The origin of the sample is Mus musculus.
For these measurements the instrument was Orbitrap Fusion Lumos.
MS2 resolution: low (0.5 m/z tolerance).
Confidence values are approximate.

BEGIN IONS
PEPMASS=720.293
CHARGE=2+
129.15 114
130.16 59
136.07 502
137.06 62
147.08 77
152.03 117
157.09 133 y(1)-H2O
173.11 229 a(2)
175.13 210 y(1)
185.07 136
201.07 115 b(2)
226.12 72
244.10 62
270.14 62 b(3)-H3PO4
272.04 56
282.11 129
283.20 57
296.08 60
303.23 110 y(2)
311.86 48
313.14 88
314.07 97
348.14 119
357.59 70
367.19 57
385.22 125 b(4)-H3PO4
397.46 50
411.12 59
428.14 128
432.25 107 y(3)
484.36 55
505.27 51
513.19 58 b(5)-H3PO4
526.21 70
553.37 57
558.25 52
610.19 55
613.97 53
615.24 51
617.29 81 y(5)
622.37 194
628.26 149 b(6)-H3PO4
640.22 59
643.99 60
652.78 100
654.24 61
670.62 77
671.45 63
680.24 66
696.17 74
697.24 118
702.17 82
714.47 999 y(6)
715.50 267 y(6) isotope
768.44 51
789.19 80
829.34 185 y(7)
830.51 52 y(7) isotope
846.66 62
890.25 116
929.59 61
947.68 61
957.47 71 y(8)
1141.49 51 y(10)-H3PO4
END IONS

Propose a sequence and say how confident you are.
SLS[Phospho]DQDPGQEQR
Certainty: 90%
Not ruled out: S[Phospho]LSDQDPGQEQR (5%)

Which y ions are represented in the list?
y1, y2, y3, y5, y6, y7 and y8.

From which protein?
Exophilin-5 (Exph5, Q0VAV2), residues 913 to 924.

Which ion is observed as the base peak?
m/z: 714.47 | Ion: y(6) | Description: the last 6 residues (PGQEQR), charge 1+

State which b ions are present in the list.
b2.